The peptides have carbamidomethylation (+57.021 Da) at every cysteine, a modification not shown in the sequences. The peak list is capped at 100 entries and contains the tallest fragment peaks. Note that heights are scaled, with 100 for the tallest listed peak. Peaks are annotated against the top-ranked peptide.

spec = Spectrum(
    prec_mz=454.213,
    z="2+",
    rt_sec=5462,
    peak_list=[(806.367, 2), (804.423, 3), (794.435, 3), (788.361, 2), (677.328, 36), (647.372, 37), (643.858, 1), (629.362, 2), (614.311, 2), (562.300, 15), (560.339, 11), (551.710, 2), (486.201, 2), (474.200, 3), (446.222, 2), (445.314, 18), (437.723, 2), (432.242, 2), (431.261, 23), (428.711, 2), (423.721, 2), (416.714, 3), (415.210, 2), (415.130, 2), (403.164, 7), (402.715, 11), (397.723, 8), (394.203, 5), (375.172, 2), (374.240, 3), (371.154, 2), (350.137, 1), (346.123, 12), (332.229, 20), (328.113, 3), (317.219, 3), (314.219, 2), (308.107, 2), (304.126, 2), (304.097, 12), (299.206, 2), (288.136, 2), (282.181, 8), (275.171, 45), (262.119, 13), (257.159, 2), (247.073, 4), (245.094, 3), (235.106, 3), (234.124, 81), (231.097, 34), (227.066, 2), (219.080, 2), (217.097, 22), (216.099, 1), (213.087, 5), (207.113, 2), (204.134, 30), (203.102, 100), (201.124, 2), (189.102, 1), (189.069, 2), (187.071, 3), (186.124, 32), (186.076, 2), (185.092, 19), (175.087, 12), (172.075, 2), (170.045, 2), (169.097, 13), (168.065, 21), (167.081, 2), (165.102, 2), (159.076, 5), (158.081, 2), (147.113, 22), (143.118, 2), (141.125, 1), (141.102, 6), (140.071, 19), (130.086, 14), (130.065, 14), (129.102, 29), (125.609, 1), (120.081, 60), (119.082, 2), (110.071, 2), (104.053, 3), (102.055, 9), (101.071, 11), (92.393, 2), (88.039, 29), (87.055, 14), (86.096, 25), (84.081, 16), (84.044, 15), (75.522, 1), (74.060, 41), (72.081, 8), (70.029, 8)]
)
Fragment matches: immonium V (72.081), a1 (74.060), immonium E-H2O (84.044), immonium K-NH3 (84.081), immonium D (88.039), immonium E (102.055), immonium M (104.053), y1-H2O (129.102), y1-NH3 (130.086), y1 (147.113), y2-H2O (186.124), a2 (203.102), y2 (204.134), b2-H2O (213.087), b2 (231.097), y3-H2O (257.159), y3 (275.171), int(MGV) (288.136), int(DMG) (304.097), b3-H2O (328.113), b3 (346.123), y4 (374.240), int(DMGV) (403.164), y5 (431.261), y6 (562.300), y7 (677.328), y8-H2O (788.361), y8 (806.367)
Best match: TEDMGVAGK (prob. 0.99)
Modifications: none
Elemental formula: C36H62N10O15S
Calculated mass: 906.4117 Da
Intensity explained: 49%
Cleavages seen: 8 of 8

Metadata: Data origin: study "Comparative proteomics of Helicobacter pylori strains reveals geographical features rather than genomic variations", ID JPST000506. Recorded for this sample: organism: Helicobacter pylori. Digestion enzyme: trypsin.